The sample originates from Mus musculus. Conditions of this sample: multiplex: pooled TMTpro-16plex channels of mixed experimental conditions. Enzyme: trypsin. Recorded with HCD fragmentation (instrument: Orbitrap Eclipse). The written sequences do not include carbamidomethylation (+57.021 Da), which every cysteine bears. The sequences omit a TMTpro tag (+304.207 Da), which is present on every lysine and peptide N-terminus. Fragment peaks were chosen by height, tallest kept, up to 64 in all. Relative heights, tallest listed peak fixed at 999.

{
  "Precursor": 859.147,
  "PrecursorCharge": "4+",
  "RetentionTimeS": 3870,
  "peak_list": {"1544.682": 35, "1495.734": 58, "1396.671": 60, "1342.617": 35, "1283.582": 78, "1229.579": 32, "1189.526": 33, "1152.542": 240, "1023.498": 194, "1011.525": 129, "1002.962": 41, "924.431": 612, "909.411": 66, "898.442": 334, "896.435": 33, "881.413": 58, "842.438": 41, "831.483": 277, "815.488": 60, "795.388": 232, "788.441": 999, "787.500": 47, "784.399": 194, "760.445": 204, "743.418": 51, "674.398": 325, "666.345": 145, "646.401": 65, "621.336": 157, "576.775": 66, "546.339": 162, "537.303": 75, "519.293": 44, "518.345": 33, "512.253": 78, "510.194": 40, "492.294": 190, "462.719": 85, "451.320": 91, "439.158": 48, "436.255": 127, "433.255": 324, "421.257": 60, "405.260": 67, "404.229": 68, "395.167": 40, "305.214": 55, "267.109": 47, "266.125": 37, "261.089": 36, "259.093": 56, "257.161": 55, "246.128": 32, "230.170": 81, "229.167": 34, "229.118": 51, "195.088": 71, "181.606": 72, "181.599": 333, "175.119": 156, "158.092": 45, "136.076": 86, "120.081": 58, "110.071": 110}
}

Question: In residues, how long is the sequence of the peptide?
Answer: Residues: 27.

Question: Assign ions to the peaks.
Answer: imm. H 110.071, imm. F 120.081, imm. Y 136.076, y1-NH3 158.092, y1 175.119, GH internal 195.088, EV internal 229.118, y2-NH3 257.161, EE internal 259.093, EM internal 261.089, AGH internal 266.125, HE internal 267.109, whole tag 305.214, AGHE internal 395.167, y3-NH3 404.229, y3 421.257, b1 436.255, GHED internal 439.158, y4 492.294, b2-H2O 519.293, b2 537.303, y5 621.336, b3 666.345, y6 784.399, b4 795.388, y7-NH3 881.413, a5 896.435, y7 898.442, b5 924.431, b15(2+) 1002.962, y8 1011.525, b6 1023.498, b7 1152.542, b8 1283.582, y11 1342.617, b9 1396.671, b10 1495.734, y13 1544.682

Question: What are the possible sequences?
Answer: MTEEEVEMLVAGHEDSNGCINYEAFVR
Confidence: 99%

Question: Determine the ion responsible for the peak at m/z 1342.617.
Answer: The annotation at m/z 1342.617 is y11, which stands for the last 11 residues (NGCINYEAFVR), charge 1+.

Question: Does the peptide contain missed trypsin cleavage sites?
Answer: None.

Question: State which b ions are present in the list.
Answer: b1, b2, b3, b4, b5, b6, b7, b8, b9, b10 and b15.